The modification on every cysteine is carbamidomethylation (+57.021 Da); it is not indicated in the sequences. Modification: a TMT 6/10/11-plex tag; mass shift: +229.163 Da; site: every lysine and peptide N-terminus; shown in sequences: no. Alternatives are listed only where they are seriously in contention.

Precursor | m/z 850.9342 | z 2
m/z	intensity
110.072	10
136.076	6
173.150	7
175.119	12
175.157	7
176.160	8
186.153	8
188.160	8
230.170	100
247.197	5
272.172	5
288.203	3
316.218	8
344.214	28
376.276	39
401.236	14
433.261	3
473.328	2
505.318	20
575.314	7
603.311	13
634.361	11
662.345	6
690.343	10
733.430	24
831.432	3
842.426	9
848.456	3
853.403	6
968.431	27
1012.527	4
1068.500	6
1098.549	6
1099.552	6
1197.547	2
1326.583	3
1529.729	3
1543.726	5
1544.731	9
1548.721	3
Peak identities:
  376.276 y1
  505.318 y2
  634.361 y3
  733.430 y4
  848.456 y5
  1098.549 y7
  344.214 b1
  401.236 b2
  603.311 b3
  690.343 b4
  853.403 b5
  968.431 b6
  831.432 y5-NH3
  316.218 a1
  575.314 a3
  662.345 a4
  842.426 precursor-NH3 2+
  136.076 immonium Y
  230.170 cleaved tag
  1099.552 y7 M+1
Best match: NGW[+15.9949]SYDVEEK [90%]
Modifications: oxidation on W3
Molecular formula: C70[13C]8H115N15[15N]2O25
Calculated monoisotopic mass: 1699.8459 Da
Precursor mass error: +4.7 ppm
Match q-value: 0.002
Protein: NADH dehydrogenase [ubiquinone] iron-sulfur protein 4, mitochondrial (Ndufs4, Q9CXZ1)
Location: 141-150
Organism: Mus musculus
Stretches of unproven order: none

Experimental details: This sample is of Mus musculus origin. Sample details: strain: C57BL/6 background; material: tibialis anterior muscle; health: mixed: healthy and Duchenne muscular dystrophy models; multiplexed genotypes: wild type, mdx, mdx52 (3 mice each); fraction: IEF fraction 32. Protease: trypsin. Peptides were fragmented with HCD and the spectra were recorded on Q Exactive.